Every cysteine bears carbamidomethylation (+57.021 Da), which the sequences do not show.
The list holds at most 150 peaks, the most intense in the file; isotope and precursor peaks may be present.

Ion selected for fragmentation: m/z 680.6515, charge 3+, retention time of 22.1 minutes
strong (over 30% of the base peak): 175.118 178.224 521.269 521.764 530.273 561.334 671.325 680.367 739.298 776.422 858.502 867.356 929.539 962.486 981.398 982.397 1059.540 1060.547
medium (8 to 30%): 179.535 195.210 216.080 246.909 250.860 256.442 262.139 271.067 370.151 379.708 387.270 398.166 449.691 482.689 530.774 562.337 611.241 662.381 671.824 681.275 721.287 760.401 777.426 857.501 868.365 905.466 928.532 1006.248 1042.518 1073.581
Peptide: [Acetyl]-SDQHTQQNPGENTSSLVR - 99%
Calculated monoisotopic mass: 2038.9304 Da
Explained intensity: 71%
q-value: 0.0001
Protein: Branched-chain amino acid ABC transporter, permease protein (MSMEG_3249, A0QXC2)
Location: 2-19
Organism: Mycolicibacterium smegmatis
Matched peaks:
  175.118 y(1)
  387.270 y(3)
  561.334 y(5)
  662.381 y(6)
  776.422 y(7)
  905.466 y(8)
  962.486 y(9)
  1059.540 y(10)
  530.273 y(10)++
  611.241 b(5)
  739.298 b(6)
  370.151 b(6)++
  867.356 b(7)
  981.398 b(8)
  379.708 y(7)-H2O++
  1042.518 y(10)-NH3
  521.269 y(10)-H2O++
  521.764 y(10)-NH3++
  721.287 b(6)-H2O
  482.689 b(8)-NH3++
  398.166 int(NPGE)
  530.774 y(10)++ isotope
  562.337 y(5) isotope
  777.426 y(7) isotope
  868.365 b(7) isotope
  982.397 b(8) isotope
  1060.547 y(10) isotope

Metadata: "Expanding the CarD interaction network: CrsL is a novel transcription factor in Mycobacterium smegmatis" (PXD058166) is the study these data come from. The analysed material came from Mycolicibacterium smegmatis. Anti-FLAG M2 resin immunoprecipitation from lysates, elution with 3x FLAG peptide, tryptic digestion; nanoLC on Acclaim PepMap100 50 cm column coupled to Orbitrap Fusion Lumos, label-free. The proteins were cleaved with trypsin. Tandem mass spectra were obtained on Orbitrap Fusion Lumos by means of HCD fragmentation.